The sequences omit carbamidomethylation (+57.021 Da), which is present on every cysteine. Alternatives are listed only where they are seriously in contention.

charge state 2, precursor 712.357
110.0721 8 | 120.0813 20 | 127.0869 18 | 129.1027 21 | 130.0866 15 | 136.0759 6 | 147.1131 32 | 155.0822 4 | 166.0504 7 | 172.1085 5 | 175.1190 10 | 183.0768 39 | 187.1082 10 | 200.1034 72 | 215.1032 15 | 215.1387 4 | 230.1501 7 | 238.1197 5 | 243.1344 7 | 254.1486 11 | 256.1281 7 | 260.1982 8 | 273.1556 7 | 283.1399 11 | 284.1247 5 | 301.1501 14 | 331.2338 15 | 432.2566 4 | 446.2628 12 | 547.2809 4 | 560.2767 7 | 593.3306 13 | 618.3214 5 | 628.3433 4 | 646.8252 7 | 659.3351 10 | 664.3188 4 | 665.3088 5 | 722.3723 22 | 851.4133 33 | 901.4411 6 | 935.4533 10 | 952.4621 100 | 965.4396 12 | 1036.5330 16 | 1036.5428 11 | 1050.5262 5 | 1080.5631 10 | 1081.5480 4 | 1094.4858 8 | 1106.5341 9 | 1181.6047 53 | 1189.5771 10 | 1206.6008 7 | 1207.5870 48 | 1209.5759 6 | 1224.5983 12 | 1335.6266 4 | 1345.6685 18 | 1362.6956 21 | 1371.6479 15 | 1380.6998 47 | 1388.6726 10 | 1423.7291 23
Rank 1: AQTK(+43.01)TEEFDAIK - high, 90%
PTMs: carbamylation on K4 | Bond coverage: 10 of 11 | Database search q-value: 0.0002 | Source protein: DNA-directed RNA polymerase subunit beta' (rpoC, A0A7H8UAG5) | Protein positions: 10-21 | Neutral mass: 1422.699 Da
Peak assignments: 120.0813 [imm(F)]; 129.1027 [y1-H2O]; 130.0866 [y1-NH3]; 147.1131 [y1]; 172.1085 [a2]; 183.0768 [b2-NH3]; 200.1034 [b2]; 260.1982 [y2]; 273.1556 [a3]; 283.1399 [b3-H2O]; 284.1247 [b3-NH3]; 301.1501 [b3]; 331.2338 [y3]; 446.2628 [y4]; 593.3306 [y5]; 722.3723 [y6]; 851.4133 [y7]; 952.4621 [y8]; 1106.5341 [y9-NH3]; 1206.6008 [y10-H2O]; 1207.5870 [y10-NH3]; 1224.5983 [y10]

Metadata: The sample was taken from Enterobacter cloacae. Sample conditions: strain: ATCC 23355; material: cell lysate; extract: streptavidin enrichment of click-labelled proteins. enzyme=trypsin. The experiment used Q Exactive Plus as its mass spectrometer. Processing: isotope clusters collapsed and converted to charge 1; other peaks left as measured.